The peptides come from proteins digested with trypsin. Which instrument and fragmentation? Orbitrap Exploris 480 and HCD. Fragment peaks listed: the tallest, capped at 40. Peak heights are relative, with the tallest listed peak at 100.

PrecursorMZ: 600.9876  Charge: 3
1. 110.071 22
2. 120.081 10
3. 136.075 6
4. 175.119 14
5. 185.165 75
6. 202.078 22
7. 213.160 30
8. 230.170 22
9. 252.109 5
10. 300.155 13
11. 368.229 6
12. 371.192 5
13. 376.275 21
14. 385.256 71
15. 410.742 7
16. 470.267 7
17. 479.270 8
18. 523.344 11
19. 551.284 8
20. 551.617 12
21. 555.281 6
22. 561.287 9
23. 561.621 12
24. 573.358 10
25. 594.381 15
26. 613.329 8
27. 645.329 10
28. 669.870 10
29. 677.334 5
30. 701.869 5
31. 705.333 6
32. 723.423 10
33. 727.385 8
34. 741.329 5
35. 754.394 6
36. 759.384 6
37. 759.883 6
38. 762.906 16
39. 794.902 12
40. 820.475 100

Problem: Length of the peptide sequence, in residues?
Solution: Number of residues: 14.

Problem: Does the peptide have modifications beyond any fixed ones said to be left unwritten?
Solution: Yes. To be listed: oxidation on M7 and a TMT 6/10/11-plex tag on K14.

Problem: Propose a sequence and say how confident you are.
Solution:
1) VLADLAM[Oxidation]NHPEAFK[TMT6plex]: very strong, 99%

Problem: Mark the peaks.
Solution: y1 376.28, y2 523.34, y3 594.38, y4 723.42, y5 820.48, y5²⁺ 410.74, y6²⁺ 479.27, y9²⁺ 645.33, y10²⁺ 701.87, y11²⁺ 759.38, y12²⁺ 794.90, b2 213.16, y6-H2O²⁺ 470.27, y9-CH4SO²⁺ 613.33, y10-CH4SO²⁺ 669.87, y11-CH4SO²⁺ 727.39, y12-CH4SO²⁺ 762.91, a2 185.17, int NH 252.11, int LAD 300.16, int ADLA 371.19, imm H 110.07, imm F 120.08, cleaved tag 230.17, y11²⁺+i 759.88

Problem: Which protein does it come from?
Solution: Large ribosomal subunit protein bL20 (rplT, A0A1Z3W0L1, Chryseobacterium indologenes), residues 94 to 107 (shared; other genes: 1).